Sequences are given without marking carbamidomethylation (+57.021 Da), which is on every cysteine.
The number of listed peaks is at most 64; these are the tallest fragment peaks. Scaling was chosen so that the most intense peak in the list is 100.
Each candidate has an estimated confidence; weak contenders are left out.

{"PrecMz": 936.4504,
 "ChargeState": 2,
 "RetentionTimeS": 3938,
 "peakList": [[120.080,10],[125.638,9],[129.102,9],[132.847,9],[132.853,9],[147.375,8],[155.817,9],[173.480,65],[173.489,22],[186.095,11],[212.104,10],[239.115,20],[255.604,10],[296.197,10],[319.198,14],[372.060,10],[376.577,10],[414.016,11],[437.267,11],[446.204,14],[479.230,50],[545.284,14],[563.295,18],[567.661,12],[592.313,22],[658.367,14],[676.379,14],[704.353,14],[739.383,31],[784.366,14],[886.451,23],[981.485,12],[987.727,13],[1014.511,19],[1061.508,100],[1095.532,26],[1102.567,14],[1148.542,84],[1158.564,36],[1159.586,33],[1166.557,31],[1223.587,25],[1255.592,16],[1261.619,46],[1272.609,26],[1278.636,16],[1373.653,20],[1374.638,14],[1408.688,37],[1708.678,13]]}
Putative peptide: FTSGAFLSPSVSVQECR (90%)
Modifications: only the fixed ones
Molecular formula: C81H126N22O27S
Calculated monoisotopic mass: 1870.8883 Da
Mass error: -1.1 ppm
Bond coverage: 4 of 16
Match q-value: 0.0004
Protein's organism: Homo sapiens
Fragment matches:
120.080	Imm-F
446.204	b5-H2O
1061.508	y9
1148.542	y10
1261.619	y11
1408.688	b14

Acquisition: Origin (species): Homo sapiens. enzyme=trypsin. Recorded on Orbitrap Fusion.